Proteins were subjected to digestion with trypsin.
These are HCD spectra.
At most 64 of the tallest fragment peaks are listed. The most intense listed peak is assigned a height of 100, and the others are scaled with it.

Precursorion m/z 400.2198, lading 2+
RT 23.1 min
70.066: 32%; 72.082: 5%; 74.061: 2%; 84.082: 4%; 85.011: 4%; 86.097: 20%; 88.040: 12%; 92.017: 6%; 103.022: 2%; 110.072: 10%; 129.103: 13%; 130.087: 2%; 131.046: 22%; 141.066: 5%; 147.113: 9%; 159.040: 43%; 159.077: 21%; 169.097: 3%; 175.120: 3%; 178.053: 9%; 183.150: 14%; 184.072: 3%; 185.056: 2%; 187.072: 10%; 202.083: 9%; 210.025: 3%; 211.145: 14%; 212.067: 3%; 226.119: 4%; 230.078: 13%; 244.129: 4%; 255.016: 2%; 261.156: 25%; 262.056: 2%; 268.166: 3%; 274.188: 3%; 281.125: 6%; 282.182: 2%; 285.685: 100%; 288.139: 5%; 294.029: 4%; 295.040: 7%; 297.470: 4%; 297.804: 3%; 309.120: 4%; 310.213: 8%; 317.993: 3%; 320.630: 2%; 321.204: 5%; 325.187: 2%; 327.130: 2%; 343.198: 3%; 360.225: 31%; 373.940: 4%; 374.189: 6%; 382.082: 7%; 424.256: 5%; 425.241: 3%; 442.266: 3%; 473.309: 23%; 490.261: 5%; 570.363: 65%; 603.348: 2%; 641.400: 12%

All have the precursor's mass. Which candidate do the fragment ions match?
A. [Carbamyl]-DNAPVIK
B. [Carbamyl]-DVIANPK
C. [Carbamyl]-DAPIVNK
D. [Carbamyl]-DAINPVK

[Carbamyl]-DAPIVNK (C). Matched ions (b and y): 4 for A, 4 for B, 11 for C and 7 for D.

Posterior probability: 90%
Fragment matches: 147.11 -> y1 | 261.16 -> y2 | 360.23 -> y3 | 473.31 -> y4 | 570.36 -> y5 | 285.69 -> y5(2+) | 641.40 -> y6 | 321.20 -> y6(2+) | 159.04 -> b1 | 230.08 -> b2 | 327.13 -> b3 | 129.10 -> y1-18 | 130.09 -> y1-17 | 244.13 -> y2-17 | 343.20 -> y3-17 | 212.07 -> b2-18 | 309.12 -> b3-18 | 131.05 -> a1 | 202.08 -> a2 | 169.10 -> int(AP) | 183.15 -> int(PI-28) | 211.15 -> int(PI) | 282.18 -> int(API) | 310.21 -> int(PIV) | 424.26 -> int(PIVN) | 70.07 -> Imm-P | 72.08 -> Imm-V | 84.08 -> Imm-K-17 | 86.10 -> Imm-L/I | 88.04 -> Imm-D